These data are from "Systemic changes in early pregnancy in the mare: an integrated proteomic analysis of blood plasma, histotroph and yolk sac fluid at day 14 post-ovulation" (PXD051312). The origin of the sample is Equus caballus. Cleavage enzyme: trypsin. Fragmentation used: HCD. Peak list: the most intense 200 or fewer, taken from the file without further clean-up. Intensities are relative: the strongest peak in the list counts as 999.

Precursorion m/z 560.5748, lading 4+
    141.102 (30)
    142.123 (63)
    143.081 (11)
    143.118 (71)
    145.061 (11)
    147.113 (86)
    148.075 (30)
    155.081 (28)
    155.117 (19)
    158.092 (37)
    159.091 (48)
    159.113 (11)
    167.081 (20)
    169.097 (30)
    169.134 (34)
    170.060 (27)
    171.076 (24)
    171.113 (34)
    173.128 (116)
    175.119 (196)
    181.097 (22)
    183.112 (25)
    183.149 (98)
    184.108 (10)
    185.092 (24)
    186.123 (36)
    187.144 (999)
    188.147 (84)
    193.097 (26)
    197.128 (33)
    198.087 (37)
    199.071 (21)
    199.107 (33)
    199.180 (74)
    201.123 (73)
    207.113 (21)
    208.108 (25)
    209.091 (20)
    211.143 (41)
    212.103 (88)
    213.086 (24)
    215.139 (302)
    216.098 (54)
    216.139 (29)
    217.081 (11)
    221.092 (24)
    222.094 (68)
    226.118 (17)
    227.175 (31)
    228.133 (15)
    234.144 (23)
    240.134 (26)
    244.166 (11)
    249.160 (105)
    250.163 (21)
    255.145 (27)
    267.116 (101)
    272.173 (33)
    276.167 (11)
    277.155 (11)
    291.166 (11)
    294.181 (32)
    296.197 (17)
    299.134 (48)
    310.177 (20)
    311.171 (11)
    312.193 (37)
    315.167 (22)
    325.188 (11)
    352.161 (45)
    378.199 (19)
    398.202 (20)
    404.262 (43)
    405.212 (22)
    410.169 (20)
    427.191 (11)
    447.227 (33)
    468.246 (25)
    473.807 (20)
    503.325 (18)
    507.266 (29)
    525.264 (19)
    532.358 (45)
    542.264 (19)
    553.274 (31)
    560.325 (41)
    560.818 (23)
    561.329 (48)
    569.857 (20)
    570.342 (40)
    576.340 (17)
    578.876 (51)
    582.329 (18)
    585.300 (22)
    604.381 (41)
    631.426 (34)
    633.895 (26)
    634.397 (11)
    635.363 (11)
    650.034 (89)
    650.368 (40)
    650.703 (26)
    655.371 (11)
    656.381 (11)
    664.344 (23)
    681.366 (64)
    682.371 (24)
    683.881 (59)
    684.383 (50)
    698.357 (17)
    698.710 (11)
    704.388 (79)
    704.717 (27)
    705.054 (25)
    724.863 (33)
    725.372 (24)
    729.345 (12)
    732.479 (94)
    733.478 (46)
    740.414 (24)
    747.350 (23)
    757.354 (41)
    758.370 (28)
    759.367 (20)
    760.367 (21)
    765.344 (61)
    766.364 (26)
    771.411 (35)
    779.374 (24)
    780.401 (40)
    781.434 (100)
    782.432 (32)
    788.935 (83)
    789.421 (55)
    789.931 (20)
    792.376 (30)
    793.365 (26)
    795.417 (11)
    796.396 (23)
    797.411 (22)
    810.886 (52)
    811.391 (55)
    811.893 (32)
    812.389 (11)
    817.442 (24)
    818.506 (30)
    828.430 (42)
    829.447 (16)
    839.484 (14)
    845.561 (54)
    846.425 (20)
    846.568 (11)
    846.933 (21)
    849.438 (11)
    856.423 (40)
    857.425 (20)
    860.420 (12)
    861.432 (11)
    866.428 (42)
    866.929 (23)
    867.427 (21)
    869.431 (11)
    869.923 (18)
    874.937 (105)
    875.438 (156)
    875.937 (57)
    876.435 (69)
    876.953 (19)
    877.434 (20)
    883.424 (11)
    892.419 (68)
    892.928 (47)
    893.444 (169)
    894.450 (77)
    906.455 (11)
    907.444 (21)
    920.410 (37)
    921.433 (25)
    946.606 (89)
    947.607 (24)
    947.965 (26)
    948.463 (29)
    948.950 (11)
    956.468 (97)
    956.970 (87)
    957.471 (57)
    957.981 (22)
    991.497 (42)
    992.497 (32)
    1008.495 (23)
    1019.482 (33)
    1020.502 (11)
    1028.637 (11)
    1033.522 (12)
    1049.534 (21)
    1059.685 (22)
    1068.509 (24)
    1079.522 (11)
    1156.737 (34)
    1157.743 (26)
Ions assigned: 147.113 (y(1)) | 404.262 (y(3)) | 532.358 (y(4)) | 631.426 (y(5)) | 211.143 (y(5) 3+) | 732.479 (y(6)) | 845.561 (y(7)) | 946.606 (y(8)) | 473.807 (y(8) 2+) | 1059.685 (y(9)) | 1156.737 (y(10)) | 578.876 (y(10) 2+) | 201.123 (b(2)) | 633.895 (y(11)-H2O 2+) | 183.112 (b(2)-H2O) | 296.197 (b(3)-H2O) | 173.128 (a(2)) | 634.397 (y(11)-H2O 2+ 13C) | 733.478 (y(6) 13C) | 846.568 (y(7) 13C) | 947.607 (y(8) 13C) | 1157.743 (y(10) 13C)
Peptide call: LSINTPNSQQPLTITVKTRK
Est. probability: 90%
Not ruled out: none in contention
Monoisotopic mass: 2238.2696 Da
Matched intensity: 12%
Backbone bonds with an ion: 10 of 19
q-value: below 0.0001
From protein: Complement C3 (C3, A0A9L0RG95)
Location: 481-500
Organism: Equus caballus
Precursor neutral mass: 2238.270 Da